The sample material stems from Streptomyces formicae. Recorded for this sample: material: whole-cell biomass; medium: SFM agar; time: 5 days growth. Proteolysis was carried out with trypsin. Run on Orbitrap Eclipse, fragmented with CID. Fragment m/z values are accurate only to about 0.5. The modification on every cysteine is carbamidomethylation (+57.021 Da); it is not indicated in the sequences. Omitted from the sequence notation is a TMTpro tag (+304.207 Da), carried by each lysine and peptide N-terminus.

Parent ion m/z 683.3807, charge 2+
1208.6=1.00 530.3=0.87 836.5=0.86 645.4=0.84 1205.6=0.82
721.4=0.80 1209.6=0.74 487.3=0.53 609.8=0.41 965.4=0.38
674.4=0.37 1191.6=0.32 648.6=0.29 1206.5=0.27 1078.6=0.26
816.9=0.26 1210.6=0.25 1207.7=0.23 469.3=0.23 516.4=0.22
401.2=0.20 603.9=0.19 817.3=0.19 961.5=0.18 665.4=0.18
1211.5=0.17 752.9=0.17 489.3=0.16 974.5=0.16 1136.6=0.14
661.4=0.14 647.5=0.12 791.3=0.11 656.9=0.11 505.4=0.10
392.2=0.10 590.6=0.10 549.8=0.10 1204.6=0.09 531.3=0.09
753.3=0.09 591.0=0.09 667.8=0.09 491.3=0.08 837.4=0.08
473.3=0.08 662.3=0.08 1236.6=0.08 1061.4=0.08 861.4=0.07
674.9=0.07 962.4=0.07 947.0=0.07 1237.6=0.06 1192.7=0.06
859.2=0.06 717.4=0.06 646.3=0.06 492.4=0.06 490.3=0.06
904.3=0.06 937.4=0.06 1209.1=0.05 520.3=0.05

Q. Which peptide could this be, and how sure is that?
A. SLTDDELLR [secure]

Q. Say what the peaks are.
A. b1 392.2, y3 401.2, b2-H2O 487.3, b2 505.4, y4 530.3, y4 isotope 531.3, y5 645.4, y5 isotope 646.3, precursor-H2O 2+ 674.4, b4 721.4, b5 836.5, b5 isotope 837.4, y7 861.4, a6 937.4, b6 965.4, y8 974.5, b7 1078.6, b8 1191.6, b8 isotope 1192.7

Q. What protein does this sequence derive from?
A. N-acetylneuraminate synthase (KY5_4998, A0A291QES1), residues 143 to 151 (other genes whose proteins hold it: 1).